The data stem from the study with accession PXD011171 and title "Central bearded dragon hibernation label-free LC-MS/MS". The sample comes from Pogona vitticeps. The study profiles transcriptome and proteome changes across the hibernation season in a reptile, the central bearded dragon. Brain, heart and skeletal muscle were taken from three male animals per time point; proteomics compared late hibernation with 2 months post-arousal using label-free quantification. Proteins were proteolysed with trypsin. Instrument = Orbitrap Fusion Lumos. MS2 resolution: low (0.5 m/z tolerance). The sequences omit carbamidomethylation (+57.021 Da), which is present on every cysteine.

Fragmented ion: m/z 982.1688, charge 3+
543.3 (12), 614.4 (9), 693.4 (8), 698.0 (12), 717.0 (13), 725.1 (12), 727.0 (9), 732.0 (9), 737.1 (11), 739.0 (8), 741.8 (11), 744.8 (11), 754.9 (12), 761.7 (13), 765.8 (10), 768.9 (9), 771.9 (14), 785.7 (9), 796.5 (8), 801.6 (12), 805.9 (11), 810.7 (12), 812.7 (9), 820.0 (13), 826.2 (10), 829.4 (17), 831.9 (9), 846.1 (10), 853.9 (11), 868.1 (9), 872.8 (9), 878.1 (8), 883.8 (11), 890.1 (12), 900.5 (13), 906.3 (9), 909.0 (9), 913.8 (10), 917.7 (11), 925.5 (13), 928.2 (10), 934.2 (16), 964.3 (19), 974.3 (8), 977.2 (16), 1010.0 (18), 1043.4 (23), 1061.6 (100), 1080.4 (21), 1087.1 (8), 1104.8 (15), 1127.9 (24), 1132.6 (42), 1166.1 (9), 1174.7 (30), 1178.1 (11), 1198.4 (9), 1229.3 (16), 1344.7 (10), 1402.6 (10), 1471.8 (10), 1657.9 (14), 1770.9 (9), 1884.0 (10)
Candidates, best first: {"MTMADIERIAPLEEGILPYNLAEAQR": "90%"}
Mods: none; Share of listed intensity explained: 30%; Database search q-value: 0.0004; Taxon: Pogona vitticeps; Precursor neutral mass: 2943.485 Da; Order not fixed by the main ion series: M1-D5, E7-A10, P11-E13, L17-R26
Peak assignments: 1174.7 (y_10), 1344.7 (y_12), 761.7 (y_20+++), 1198.4 (y_21++), 1132.6 (b_10), 1471.8 (b_13), 1657.9 (b_15), 829.4 (b_15++), 1770.9 (b_16), 1061.6 (y_9 or b_9), 1884.0 (y_17 or b_17)